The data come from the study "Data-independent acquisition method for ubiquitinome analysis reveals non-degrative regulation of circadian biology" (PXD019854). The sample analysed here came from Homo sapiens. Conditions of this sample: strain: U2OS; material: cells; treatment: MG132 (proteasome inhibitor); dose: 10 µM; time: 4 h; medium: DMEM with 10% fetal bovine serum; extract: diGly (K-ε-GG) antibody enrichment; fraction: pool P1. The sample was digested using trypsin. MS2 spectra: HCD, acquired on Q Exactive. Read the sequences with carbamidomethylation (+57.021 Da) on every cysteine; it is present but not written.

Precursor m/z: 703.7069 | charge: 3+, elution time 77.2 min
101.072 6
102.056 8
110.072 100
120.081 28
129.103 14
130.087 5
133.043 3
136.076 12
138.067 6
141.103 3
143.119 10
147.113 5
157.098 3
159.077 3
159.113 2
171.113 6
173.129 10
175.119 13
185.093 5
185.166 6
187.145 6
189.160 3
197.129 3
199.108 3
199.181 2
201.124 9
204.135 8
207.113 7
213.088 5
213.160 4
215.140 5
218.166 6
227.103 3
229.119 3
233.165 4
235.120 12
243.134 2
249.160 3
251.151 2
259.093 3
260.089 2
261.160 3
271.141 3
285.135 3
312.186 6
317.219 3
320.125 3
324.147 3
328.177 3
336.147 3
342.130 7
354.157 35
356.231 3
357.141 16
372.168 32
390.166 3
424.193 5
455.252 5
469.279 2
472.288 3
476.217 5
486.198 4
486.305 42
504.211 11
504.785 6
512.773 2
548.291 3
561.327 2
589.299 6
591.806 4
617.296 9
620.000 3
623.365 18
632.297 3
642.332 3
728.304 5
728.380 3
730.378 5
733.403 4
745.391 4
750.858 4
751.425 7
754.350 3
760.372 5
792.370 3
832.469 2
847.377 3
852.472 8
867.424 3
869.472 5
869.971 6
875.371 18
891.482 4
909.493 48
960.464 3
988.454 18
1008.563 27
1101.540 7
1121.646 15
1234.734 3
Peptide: SFHPSGDFILVGTQHPTLR
Est. probability: 90%
Next best: -
Matched intensity: 75%
Bond coverage: 11 of 18
Protein: Cleavage stimulation factor subunit 1 (CSTF1, Q05048)
Residues: 224-242
Organism: Homo sapiens
Observed mass: 2108.099 Da
Marked peaks: 175.12: y1, 486.31: y4, 623.37: y5, 312.19: y5²⁺, 751.43: y6, 852.47: y7, 909.49: y8, 455.25: y8²⁺, 1008.56: y9, 504.79: y9²⁺, 1121.65: y10, 561.33: y10²⁺, 1234.73: y11, 869.47: y16²⁺, 372.17: b3, 728.30: b7, 875.37: b8, 988.45: b9, 1101.54: b10, 469.28: y4-NH3, 891.48: y8-H2O, 354.16: b3-H2O, 591.81: b11-H2O²⁺, 207.11: a2, 847.38: a8, 960.46: a9, 129.10: internal VG-CO, 157.10: internal VG, 159.08: internal GT, 171.11: internal PT-CO, 185.09: internal PS, 185.17: internal LV-CO, 187.15: internal TL-CO, 197.13: internal TL-H2O, 199.11: internal PT, 213.16: internal LV, 215.14: internal TL, 233.17: internal FI-CO, 235.12: internal HP, 260.09: internal SGD, 261.16: internal FI, 285.14: internal FH, 320.13: internal GDF, 357.14: internal PSGD, 424.19: internal GTQH, 504.21: internal PSGDF, 617.30: internal PSGDFI, 101.07: immonium Q, 110.07: immonium H, 120.08: immonium F, 869.97: y16²⁺ iso1